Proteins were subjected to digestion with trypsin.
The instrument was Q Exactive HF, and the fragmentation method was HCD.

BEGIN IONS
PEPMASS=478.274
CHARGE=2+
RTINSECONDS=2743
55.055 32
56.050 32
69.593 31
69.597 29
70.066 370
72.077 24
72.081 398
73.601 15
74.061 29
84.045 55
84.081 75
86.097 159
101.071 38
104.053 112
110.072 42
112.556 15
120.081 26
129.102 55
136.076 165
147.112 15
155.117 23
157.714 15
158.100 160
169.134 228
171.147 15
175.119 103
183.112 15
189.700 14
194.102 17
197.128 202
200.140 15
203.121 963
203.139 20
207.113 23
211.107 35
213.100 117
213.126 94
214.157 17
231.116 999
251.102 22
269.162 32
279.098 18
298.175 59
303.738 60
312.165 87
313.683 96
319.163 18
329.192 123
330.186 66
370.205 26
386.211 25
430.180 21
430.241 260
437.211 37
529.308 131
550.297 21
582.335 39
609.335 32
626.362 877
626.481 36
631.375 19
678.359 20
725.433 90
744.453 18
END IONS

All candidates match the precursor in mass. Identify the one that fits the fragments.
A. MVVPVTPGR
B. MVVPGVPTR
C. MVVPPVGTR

A, which is MVVPVTPGR. Matches (b and y ions) = 9 for A, 7 for B and 7 for C.

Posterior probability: 99%
Identified fragments:
231.116 b2
203.121 a2
626.362 y6
72.081 immonium V
70.066 immonium P
430.241 y4
169.134 int. VP-CO
197.128 int. VP
529.308 y5
329.192 y3
104.053 immonium M
175.119 y1
313.683 y6++
725.433 y7
312.165 y3-NH3
330.186 b3
298.175 int. PVT
609.335 b6-H2O
74.061 immonium T
207.113 y4-NH3++